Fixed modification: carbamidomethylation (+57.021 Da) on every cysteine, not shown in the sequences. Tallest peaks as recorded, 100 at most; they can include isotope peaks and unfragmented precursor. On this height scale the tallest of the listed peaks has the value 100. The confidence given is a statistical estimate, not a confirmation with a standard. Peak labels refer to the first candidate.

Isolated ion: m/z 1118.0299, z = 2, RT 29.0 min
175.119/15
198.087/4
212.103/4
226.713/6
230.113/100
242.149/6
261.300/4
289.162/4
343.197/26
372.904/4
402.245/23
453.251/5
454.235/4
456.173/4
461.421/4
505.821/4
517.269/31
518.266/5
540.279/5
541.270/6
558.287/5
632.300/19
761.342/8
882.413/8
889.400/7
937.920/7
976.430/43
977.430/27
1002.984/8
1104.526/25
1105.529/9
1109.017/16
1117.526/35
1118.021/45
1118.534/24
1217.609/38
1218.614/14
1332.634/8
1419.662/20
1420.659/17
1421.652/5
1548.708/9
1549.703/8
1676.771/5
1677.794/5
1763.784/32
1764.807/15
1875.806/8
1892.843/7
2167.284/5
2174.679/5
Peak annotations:
175.12  y1+
212.10  b2-H2O+
230.11  b2+
242.15  QI internal
289.16  y2+
343.20  b3+
402.25  y3+
517.27  y4+
540.28  b5-H2O+
558.29  b5+
632.30  y5+
761.34  y6+
882.41  y15++
889.40  y7+
937.92  y16-NH3++
976.43  y8+
977.43  y8+ 13C
1002.98  y17++
1104.53  y9+
1105.53  y9+ 13C
1109.02  parent-NH3++
1117.53  parent++
1118.02  parent++ 13C
1217.61  y10+
1218.61  y10+ 13C
1332.63  y11+
1419.66  y12+
1420.66  y12+ 13C
1421.65  y12+ 13C2
1548.71  y13+
1549.70  y13+ 13C
1676.77  y14+
1763.78  y15+
ID: TQIQSQESDLKSQEDDLNR with an M+1 precursor
ID confidence: probable
Modifications: none | Calculated mass: 2233.0458 Da | Intensity explained: 84% | Source protein: Epidermal growth factor receptor substrate 15-like 1 (EPS15L1, Q9UBC2) | Precursor neutral mass: 2234.045 Da (M+1 peak)

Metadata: The sample under study is from Homo sapiens. Conditions of this sample: clinical group: rheumatoid arthritis; material: CD14+ monocytes; treatment: tocilizumab; time: 4 months; method: LC-MS/MS Q Exactive. Cleaved with trypsin. Which fragmentation method? HCD.